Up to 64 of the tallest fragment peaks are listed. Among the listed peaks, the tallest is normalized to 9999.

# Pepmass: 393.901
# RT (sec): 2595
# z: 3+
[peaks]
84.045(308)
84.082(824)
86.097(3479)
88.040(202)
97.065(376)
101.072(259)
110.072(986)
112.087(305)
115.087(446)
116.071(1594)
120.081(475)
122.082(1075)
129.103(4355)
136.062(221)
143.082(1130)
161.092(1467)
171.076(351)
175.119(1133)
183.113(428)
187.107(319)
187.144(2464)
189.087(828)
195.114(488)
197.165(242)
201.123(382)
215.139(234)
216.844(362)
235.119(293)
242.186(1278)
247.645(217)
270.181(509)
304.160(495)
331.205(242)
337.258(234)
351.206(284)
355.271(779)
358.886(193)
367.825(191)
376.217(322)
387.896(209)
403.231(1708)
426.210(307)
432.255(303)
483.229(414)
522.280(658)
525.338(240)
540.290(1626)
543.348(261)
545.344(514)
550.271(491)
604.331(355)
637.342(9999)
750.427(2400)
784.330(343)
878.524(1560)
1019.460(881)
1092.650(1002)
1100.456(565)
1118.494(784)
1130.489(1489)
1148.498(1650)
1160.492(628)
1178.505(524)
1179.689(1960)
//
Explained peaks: y5 = 637.34, immonium L/I = 86.10, internal TL-CO = 187.14, y6 = 750.43, precursor = 1179.69, y3 = 403.23, y4 = 540.29, y7 = 878.52, a2 = 161.09, internal LK = 242.19, y1 = 175.12, y9 = 1092.65, immonium H = 110.07, b2 = 189.09, immonium K-NH3 = 84.08, internal LKI = 355.27, y4-H2O = 522.28, y2 = 304.16, b2-H2O = 171.08, immonium E-H2O = 84.05, immonium R-NH3 = 112.09, internal PH = 235.12, b5 = 543.35, y8+++ = 331.21, b5-H2O = 525.34, internal TL = 215.14, precursor-H2O+++ = 387.90
Candidates, best first:
#1 STLKIPHVER 0.99
Modifications: none; Theoretical neutral mass: 1178.6772 Da; Backbone bonds with an ion: 9 of 9; Stretches of unproven order: none

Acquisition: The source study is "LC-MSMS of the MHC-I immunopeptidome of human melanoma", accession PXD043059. The sample was sourced from Homo sapiens. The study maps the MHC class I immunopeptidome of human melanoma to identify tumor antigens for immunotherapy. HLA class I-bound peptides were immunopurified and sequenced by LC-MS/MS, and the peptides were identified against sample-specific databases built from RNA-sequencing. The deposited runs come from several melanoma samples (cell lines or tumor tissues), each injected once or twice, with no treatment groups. Recorded for this sample: extract: MHC class I immunoprecipitated peptides. The experiment did not involve protease digestion of the sample. The instrument was orbitrap.